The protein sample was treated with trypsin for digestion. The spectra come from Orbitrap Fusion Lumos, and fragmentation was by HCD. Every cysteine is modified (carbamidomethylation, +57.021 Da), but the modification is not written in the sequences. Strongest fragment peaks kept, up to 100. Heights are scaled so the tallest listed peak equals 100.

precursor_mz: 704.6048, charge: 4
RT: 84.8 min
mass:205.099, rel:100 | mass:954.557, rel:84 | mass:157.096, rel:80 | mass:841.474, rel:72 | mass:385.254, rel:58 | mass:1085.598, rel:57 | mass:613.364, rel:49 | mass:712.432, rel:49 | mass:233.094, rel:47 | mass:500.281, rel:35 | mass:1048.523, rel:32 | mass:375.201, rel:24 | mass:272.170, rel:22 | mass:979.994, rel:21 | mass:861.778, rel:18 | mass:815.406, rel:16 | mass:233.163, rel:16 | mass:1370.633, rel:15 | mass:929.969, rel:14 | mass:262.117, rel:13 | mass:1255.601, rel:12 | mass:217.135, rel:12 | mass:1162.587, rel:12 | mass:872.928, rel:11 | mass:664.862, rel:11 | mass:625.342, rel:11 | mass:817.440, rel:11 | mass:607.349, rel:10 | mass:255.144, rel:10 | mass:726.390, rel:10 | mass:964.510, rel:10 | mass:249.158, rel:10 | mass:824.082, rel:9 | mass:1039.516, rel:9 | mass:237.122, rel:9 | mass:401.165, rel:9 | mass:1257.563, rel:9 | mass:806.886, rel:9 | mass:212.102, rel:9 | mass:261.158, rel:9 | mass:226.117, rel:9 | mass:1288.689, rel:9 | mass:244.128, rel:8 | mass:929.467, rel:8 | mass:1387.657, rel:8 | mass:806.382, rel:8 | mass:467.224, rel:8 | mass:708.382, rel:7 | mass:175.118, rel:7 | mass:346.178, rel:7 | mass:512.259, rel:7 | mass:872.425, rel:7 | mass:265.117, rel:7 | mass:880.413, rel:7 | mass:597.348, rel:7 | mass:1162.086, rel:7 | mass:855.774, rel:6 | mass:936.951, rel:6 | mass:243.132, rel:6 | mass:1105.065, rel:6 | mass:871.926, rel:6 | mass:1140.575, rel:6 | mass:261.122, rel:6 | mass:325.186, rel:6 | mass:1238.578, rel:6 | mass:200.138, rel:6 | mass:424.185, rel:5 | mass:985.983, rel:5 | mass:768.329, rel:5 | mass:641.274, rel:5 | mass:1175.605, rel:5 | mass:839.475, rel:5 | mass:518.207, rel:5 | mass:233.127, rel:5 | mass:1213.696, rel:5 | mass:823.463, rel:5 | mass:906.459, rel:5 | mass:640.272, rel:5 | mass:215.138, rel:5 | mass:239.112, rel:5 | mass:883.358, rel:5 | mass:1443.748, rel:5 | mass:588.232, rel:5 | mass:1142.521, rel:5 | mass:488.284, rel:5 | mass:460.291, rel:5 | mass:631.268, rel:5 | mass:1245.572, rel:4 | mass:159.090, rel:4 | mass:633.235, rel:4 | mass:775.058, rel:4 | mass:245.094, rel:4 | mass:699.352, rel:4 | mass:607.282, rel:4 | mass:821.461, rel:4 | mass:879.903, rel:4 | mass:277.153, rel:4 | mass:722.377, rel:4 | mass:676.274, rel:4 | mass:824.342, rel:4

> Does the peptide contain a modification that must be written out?
No, nothing to report.

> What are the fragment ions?
175.118 -> y1+ | 272.170 -> y2+ | 385.254 -> y3+ | 500.281 -> y4+ | 613.364 -> y5+ | 712.432 -> y6+ | 841.474 -> y7+ | 954.557 -> y8+ | 1085.598 -> y9+ | 1213.696 -> y10+ | 607.349 -> y10++ | 664.862 -> y11++ | 1443.748 -> y12+ | 722.377 -> y12++ | 872.928 -> y14++ | 929.467 -> y15++ | 979.994 -> y16++ | 1048.523 -> y17++ | 699.352 -> y17+++ | 1105.065 -> y18++ | 1162.086 -> y19++ | 775.058 -> y19+++ | 824.082 -> y20+++ | 861.778 -> y21+++ | 233.094 -> b2+ | 346.178 -> b3+ | 607.282 -> b5+ | 255.144 -> y2-NH3+ | 823.463 -> y7-H2O+ | 1039.516 -> y17-H2O++ | 205.099 -> a2+ | 215.138 -> int. TL | 233.163 -> int. LF-CO | 239.112 -> int. HT | 243.132 -> int. LE | 244.128 -> int. DK | 261.158 -> int. LF | 262.117 -> int. FN | 375.201 -> int. LFN | 467.224 -> int. HTLD | 488.284 -> int. LFNI | 512.259 -> int. FNIH | 159.090 -> imm. W | 929.969 -> y15++ iso1 | 1162.587 -> y19++ iso1

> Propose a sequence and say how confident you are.
TMLFNIHTLDWDDKMLEVLDIPR [near certain, 99%]

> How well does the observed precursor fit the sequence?
Taking 704.6094 as the calculated m/z, the error equals -6.5 ppm.

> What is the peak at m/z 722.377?
The peak at m/z 722.377 belongs to y12++, i.e. the last 12 residues (DDKMLEVLDIPR), charge 2+.